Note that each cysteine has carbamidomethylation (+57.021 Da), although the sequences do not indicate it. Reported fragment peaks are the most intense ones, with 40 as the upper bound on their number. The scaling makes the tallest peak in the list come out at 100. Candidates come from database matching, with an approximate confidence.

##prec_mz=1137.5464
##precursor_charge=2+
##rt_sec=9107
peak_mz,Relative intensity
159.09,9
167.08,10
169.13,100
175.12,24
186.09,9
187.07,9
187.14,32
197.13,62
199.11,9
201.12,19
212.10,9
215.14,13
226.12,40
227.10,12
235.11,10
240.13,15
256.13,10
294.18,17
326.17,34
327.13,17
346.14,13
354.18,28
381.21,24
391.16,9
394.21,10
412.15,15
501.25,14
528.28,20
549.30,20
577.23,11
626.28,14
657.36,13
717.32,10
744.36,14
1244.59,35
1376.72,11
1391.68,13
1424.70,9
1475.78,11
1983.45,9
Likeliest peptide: GTVPVEGGADFPQQFSEFSFK, probable
Modifications: none; Formula: C105H148N24O33; Theoretical neutral mass: 2273.0641 Da; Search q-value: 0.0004; Protein match: Uncharacterized protein (CHLRE_09g392282v5, A0A2K3DE97); Stretches of unproven order: G1-D10, P12-F15, S16-E17, F20-K21
Fragment matches: y2 +FK 294.18 | y3 +S 381.21 | y4 +F 528.28 | y6 +SE 744.36 | y10 1244.59 | y11 +F 1391.68 | b3-H2O 240.13

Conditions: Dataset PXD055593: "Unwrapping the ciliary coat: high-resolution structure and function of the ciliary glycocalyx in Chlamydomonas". The sample was prepared from Chlamydomonas reinhardtii. Isolated cilia lysed in Tris/SDS buffer with sonication, 60 µg protein digested with trypsin and desalted; nano-LC on a 50 cm C18 column, Q Exactive HF, in-source collision-induced dissociation MS/MS for N-glycopeptide identification. Sample details: strain: M32; genotype: wild type; material: isolated cilia. Digestion enzyme: trypsin. For these measurements the instrument was Q Exactive HF and fragmentation was done by HCD.